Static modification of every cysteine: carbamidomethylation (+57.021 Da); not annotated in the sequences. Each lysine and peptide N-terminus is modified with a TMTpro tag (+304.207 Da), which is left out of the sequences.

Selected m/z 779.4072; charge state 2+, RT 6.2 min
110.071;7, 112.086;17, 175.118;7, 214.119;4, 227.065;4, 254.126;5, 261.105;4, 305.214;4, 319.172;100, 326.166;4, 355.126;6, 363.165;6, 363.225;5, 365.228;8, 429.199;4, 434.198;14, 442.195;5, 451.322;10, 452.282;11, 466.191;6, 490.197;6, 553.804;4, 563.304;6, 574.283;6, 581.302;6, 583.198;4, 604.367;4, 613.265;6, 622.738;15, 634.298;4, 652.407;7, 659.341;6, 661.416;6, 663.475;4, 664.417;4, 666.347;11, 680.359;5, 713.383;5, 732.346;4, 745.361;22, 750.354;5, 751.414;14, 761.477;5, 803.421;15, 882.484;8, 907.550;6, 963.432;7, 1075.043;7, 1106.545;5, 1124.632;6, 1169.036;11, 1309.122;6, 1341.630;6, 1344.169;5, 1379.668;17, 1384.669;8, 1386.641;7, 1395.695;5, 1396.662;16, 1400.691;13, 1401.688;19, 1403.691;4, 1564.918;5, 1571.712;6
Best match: FVTETLEDGSR, very high
Mods: only the fixed ones | Elemental formula: C61[13C]7H109N15[15N]2O24 | Monoisotopic mass: 1556.8007 Da | Precursor mass error: -0.5 ppm | Share of listed intensity explained: 31% | Cleavages seen: 6 of 10 | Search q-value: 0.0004 | Taxon: Homo sapiens | Neutral mass: 1556.800 Da
Annotated peaks: {"imm. R-17": 112.086, "y1": 175.118, "intact tag": 305.214, "y3": 319.172, "y4": 434.198, "b1": 452.282, "b3": 652.407, "b5": 882.484, "y10": 1106.545, "b7": 1124.632}

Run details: In terms of species, the sample is from Homo sapiens. Recorded for this sample: run type: fraction series; material: spinal cord tissue; extract: high-pH reversed-phase peptide fraction; fraction: 58. Enzymatic digestion was performed using trypsin. Measured on Orbitrap Astral (HCD).